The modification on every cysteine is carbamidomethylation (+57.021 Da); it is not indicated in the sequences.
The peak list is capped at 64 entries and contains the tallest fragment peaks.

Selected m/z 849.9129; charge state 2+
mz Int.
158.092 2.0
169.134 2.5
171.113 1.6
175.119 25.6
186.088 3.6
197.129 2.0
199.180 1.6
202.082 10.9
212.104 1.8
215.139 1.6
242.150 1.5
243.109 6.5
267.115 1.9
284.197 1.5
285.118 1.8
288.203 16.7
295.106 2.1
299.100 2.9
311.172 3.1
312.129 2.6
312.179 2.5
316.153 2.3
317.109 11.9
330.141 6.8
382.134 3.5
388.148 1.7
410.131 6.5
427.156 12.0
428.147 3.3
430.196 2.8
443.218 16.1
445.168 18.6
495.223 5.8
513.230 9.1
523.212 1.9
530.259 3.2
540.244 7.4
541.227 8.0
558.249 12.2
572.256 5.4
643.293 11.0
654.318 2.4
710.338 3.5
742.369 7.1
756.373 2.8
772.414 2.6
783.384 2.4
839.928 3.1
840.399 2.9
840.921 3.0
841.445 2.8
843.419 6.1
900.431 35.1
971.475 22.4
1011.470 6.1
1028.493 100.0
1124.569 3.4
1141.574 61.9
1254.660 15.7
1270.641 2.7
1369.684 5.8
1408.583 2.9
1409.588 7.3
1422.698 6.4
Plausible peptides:
  GANSDILGAGTVAEMHR (confidence 99%)
Modified residues: none; Matched intensity: 82%; Cleavages seen: 14 of 16; Protein: Hydrolase, alpha/beta fold family (SPOA0436, Q5LKE5); Measured neutral mass: 1697.811 Da; Residues the ladder does not order: G1-N3
Peak identities:
| m/z | ion |
|---|---|
| 158.092 | y1-NH3 |
| 171.113 | LG internal |
| 175.119 | y1 |
| 186.088 | AN internal |
| 202.082 | NS internal |
| 242.150 | LGA internal |
| 243.109 | b3 |
| 284.197 | ILG internal |
| 299.100 | NSD-H2O internal |
| 312.129 | b4-H2O |
| 312.179 | y2 |
| 317.109 | NSD internal |
| 330.141 | b4 |
| 388.148 | ANSD internal |
| 427.156 | b5-H2O |
| 428.147 | b5-NH3 |
| 430.196 | NSDI internal |
| 443.218 | y3 |
| 445.168 | b5 |
| 530.259 | a6 |
| 540.244 | b6-H2O |
| 541.227 | b6-NH3 |
| 558.249 | b6 |
| 572.256 | y4 |
| 643.293 | y5 |
| 654.318 | b7-NH3 |
| 710.338 | b8-H2O |
| 742.369 | y6 |
| 840.921 | prec-H2O 2+ |
| 843.419 | y7 |
| 900.431 | y8 |
| 971.475 | y9 |
| 1011.470 | y10-NH3 |
| 1028.493 | y10 |
| 1124.569 | y11-NH3 |
| 1141.574 | y11 |
| 1254.660 | y12 |
| 1369.684 | y13 |

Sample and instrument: The study covers Alteromonas macleodii and Ruegeria pomeroyi DSS-3. The protease here was trypsin. Mass spectrometer: Orbitrap Fusion.